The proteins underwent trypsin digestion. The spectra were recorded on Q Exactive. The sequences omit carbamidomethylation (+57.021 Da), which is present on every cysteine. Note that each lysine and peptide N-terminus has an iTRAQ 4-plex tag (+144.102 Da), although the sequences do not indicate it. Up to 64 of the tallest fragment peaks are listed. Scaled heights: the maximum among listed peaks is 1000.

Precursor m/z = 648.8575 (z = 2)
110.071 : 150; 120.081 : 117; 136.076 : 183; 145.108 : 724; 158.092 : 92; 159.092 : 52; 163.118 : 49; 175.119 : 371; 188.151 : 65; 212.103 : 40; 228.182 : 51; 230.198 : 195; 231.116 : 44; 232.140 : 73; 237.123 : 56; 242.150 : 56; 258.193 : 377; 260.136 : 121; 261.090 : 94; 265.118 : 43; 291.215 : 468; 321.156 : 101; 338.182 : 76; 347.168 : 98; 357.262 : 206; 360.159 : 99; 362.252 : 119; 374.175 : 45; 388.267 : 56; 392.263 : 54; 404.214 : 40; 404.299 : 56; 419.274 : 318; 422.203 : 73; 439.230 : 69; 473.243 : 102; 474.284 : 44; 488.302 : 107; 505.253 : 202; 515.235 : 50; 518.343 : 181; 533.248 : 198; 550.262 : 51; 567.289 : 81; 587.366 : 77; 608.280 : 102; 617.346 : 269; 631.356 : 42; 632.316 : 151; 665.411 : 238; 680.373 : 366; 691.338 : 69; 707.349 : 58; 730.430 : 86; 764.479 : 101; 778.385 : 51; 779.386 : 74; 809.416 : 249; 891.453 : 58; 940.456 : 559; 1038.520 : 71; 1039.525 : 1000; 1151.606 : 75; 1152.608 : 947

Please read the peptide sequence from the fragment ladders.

The precursor ion at m/z 648.8575 carries charge 2+, so its neutral mass is 1295.700 Da.

y ladder, starting at 19.018 for water plus a proton, read from the C-terminus:
y1 291.215: +272.197 = K(+144.10)
y2 362.252: +71.037 = A
y3 419.274: +57.022 = G
y4 518.343: +99.069 = V
y5 665.411: +147.068 = F
y6 764.479: +99.068 = V
Intact peptide (MH+) less the final y ion: 532.23 = a stretch of undetermined residues

The b series goes from the N-terminus, and its starting value is a proton (1.007):
b1 260.136: +259.129 = D with the terminal +144.10
b2 347.168: +87.032 = S
b3 533.248: +186.080 = W
b4 632.316: +99.068 = V
b5 779.386: +147.070 = F

The assignment is DSWVFVGAK, and calculation gives its mass as 1295.712 Da.

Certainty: fairly high, 90%
Peaks accounted for:
- immonium F, 120.081
- intact tag, 145.108
- immonium W, 159.092
- a1, 232.140
- b1, 260.136
- y1, 291.215
- b2, 347.168
- y2, 362.252
- y3, 419.274
- a3, 505.253
- b3-H2O, 515.235
- y4, 518.343
- b3, 533.248
- b4, 632.316
- y5, 665.411
- y6, 764.479
- b5, 779.386